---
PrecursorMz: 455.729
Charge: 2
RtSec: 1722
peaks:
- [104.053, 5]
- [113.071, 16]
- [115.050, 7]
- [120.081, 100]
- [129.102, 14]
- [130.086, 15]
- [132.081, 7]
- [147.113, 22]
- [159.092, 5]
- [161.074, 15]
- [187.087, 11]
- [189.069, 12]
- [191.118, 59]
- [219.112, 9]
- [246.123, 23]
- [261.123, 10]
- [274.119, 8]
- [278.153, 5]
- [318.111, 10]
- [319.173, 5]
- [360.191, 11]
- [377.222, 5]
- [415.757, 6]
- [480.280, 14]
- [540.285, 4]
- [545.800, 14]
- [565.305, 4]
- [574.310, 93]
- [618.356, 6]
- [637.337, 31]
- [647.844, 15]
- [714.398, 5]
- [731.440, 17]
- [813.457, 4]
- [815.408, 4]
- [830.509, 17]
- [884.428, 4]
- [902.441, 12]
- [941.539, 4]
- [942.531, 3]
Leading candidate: SWPYVMK
Confidence: 99%
Intensity explained: 26%; Cleavages seen: 5 of 6; Source protein: beta-galactosidase (Amuc_0824, B2UQC2); Neutral mass: 909.443 Da; Stretches of unproven order: S1-W2
Ions assigned:
  637.337 y5
  246.123 a2
  147.113 y1
  130.086 y1-NH3
  129.102 y1-H2O
  360.191 y3-NH3
  261.123 y2-NH3
  274.119 b2
  104.053 M immonium
  377.222 y3
  278.153 y2
  159.092 W immonium
  319.173 y5^2+
  540.285 y4

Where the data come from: The sample under study is from Akkermansia muciniphila ATCC BAA-835. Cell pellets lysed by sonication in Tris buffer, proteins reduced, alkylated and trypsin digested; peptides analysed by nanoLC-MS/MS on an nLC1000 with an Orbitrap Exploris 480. Conditions of this sample: strain: MucT (ATCC BAA-835); material: cells; medium: basal medium; treatment: vehicle control; time: 21 h. Proteolysis was carried out with trypsin. Measured on Orbitrap Exploris 480 (HCD).